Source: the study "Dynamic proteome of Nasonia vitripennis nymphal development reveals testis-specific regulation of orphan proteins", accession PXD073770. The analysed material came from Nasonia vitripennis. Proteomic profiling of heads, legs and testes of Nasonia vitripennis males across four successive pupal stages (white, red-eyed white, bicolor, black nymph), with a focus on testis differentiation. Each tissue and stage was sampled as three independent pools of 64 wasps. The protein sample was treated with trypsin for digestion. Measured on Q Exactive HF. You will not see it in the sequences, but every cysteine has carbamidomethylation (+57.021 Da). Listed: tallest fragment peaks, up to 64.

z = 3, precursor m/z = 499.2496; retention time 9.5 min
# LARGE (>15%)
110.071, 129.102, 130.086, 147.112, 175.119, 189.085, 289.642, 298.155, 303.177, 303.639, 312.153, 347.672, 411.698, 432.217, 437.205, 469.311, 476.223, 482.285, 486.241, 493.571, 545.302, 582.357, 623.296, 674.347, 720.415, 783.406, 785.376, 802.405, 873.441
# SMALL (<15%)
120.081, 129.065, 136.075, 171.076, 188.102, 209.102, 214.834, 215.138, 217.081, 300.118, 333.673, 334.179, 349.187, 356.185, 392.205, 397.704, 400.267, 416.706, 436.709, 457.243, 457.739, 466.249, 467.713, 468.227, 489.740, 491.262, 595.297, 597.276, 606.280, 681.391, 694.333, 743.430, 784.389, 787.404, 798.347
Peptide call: RSQNHAQELEQR (confidence 99%)
Mods: none
Calculated monoisotopic mass: 1494.7288 Da
Bonds covered: 8 of 11
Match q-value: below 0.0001
From protein: Trichohyalin (100123358, A0A7M7IVG6)
Neutral mass: 1494.727 Da
Stretches of unproven order: R1-N4
Identified fragments:
- 312.153: b5 2+
- 110.071: imm(H)
- 802.405: y6
- 486.241: b4
- 347.672: b6 2+
- 873.441: y7
- 175.119: y1
- 674.347: y5
- 303.177: y2
- 411.698: b7 2+
- 476.223: b8 2+
- 545.302: y4
- 493.571: p-NH3 3+
- 785.376: y6-NH3
- 623.296: b5
- 432.217: y3
- 303.639: b5-NH3 2+
- 784.389: y6-H2O
- 694.333: b6
- 468.227: b4-H2O
- 467.713: b8-NH3 2+
- 606.280: b5-NH3
- 209.102: int(HA)